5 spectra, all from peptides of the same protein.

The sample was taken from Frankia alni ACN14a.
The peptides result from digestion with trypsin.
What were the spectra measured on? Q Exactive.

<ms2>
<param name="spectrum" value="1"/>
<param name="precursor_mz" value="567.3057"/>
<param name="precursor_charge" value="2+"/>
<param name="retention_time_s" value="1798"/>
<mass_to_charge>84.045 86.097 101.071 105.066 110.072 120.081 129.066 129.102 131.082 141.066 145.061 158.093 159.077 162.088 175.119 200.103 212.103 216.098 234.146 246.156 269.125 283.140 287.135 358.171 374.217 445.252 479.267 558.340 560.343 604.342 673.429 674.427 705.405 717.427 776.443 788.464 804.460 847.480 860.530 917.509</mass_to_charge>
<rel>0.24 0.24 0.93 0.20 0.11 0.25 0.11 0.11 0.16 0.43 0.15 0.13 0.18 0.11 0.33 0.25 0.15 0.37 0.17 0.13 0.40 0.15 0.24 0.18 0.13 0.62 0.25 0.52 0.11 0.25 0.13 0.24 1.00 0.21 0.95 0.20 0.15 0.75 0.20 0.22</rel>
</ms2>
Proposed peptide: GTQAAFIAQAR
Confidence: 0.99
Peak assignments: 175.119: y1 | 246.156: y2 | 374.217: y3 | 445.252: y4 | 558.340: y5 | 705.405: y6 | 776.443: y7 | 847.480: y8 | 159.077: b2 | 287.135: b3 | 358.171: b4 | 158.093: y1-NH3 | 141.066: b2-H2O | 269.125: b3-H2O | 131.082: a2 | 200.103: int QA | 84.045: Q-NH3 immonium | 86.097: L/I immonium | 101.071: Q immonium | 120.081: F immonium
Probably co-isolated: SQEALSAAISR/2 at m/z 566.80, with 216.098: b2 | 604.342: y6 | 717.427: y7 | 788.464: y8 | 917.509: y9

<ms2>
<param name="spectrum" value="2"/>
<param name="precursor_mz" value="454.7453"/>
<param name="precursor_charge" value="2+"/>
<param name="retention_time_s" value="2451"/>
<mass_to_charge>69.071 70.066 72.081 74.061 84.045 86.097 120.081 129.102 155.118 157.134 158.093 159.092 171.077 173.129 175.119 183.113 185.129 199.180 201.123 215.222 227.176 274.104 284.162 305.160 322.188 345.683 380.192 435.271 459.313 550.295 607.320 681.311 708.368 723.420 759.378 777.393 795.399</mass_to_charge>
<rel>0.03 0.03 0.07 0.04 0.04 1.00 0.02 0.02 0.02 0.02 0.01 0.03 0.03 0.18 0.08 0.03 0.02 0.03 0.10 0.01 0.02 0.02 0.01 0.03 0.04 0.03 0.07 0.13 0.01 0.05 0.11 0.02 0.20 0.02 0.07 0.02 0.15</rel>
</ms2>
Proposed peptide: ISTGDIFR
Confidence: 0.99
Peak assignments: 175.119: y1 | 322.188: y2 | 435.271: y3 | 550.295: y4 | 607.320: y5 | 708.368: y6 | 795.399: y7 | 201.123: b2 | 158.093: y1-NH3 | 305.160: y2-NH3 | 345.683: y6-H2O++ | 777.393: y7-H2O | 183.113: b2-H2O | 284.162: b3-H2O | 173.129: a2 | 274.104: int TGD | 74.061: T immonium | 86.097: L/I immonium | 120.081: F immonium

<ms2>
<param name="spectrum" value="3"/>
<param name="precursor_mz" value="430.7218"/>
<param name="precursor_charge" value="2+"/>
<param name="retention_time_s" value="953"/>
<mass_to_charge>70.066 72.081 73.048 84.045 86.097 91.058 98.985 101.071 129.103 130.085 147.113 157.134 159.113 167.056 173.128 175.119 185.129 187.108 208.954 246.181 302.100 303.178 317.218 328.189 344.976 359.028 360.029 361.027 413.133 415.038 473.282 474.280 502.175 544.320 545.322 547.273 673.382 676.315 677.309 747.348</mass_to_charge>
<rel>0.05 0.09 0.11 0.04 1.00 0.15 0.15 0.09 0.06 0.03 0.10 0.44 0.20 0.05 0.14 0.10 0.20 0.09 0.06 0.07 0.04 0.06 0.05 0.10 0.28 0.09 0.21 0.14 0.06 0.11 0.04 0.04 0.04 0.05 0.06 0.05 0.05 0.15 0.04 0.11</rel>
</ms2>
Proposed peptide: LAEDDAVK
Confidence: 0.99
Peak assignments: 147.113: y1 | 246.181: y2 | 317.218: y3 | 547.273: y5 | 676.315: y6 | 747.348: y7 | 185.129: b2 | 129.103: y1-H2O | 130.085: y1-NH3 | 157.134: a2 | 302.100: int DDA | 72.081: V immonium | 84.045: E-H2O immonium | 86.097: L/I immonium

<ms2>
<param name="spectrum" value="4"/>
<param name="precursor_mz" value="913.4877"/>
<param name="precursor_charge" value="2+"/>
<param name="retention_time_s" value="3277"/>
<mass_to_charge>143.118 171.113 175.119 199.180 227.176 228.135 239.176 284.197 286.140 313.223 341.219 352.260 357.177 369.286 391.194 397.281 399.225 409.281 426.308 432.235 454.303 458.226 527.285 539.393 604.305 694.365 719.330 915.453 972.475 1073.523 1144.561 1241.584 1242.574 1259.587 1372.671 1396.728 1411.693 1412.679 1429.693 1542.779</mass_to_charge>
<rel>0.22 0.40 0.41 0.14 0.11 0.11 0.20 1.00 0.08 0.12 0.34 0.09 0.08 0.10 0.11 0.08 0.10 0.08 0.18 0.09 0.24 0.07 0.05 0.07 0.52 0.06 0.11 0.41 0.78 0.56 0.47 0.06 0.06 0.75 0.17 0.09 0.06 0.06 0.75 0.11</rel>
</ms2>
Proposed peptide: GILIGIDATGPVDNVTDR
Confidence: 0.99
Peak assignments: 175.119: y1 | 391.194: y3 | 604.305: y5 | 719.330: y6 | 915.453: y8 | 972.475: y9 | 1073.523: y10 | 1144.561: y11 | 1259.587: y12 | 1372.671: y13 | 1429.693: y14 | 1542.779: y15 | 171.113: b2 | 284.197: b3 | 397.281: b4 | 454.303: b5 | 1241.584: y12-H2O | 1411.693: y14-H2O | 143.118: a2 | 369.286: a4 | 426.308: a5 | 199.180: int IL-CO | 227.176: int IL | 286.140: int GID | 357.177: int GIDA | 399.225: int IGID

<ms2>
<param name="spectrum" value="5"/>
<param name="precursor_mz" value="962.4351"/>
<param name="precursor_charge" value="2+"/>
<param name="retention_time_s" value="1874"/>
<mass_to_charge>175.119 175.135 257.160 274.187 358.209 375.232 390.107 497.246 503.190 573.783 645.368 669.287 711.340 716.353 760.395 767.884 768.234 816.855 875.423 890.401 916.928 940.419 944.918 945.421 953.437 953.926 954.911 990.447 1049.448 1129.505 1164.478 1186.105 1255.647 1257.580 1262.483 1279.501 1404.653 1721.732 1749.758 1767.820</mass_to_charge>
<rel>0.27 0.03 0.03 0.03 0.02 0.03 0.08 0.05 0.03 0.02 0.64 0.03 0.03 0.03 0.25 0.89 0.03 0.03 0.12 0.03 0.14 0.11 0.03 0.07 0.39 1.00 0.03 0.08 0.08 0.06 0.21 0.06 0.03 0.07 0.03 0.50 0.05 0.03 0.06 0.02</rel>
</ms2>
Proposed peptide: C[Carbamidomethyl]GGDLFQRDDDQAATVR
Confidence: 0.99
Peak assignments: 175.119: y1 | 274.187: y2 | 375.232: y3 | 645.368: y6 | 760.395: y7 | 875.423: y8 | 990.447: y9 | 573.783: y10++ | 711.340: y12++ | 767.884: y13++ | 390.107: b4 | 503.190: b5 | 1049.448: b9 | 1164.478: b10 | 1279.501: b11 | 1749.758: b16 | 257.160: y2-NH3 | 358.209: y3-NH3 | 1257.580: y11-NH3 | 1404.653: y12-NH3 | 1262.483: b11-NH3 | 953.437: prec-H2O++ | 953.926: prec-NH3++

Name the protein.
Adenylate kinase (adk, Q0RRQ0).

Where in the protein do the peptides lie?
GTQAAFIAQAR (14-24), ISTGDIFR (29-36), LAEDDAVK (72-79), CGGDLFQRDDDQAATVR (153-169), GILIGIDATGPVDNVTDR (190-207).

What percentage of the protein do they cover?
Sequence coverage is 29% (62 of 217 residues).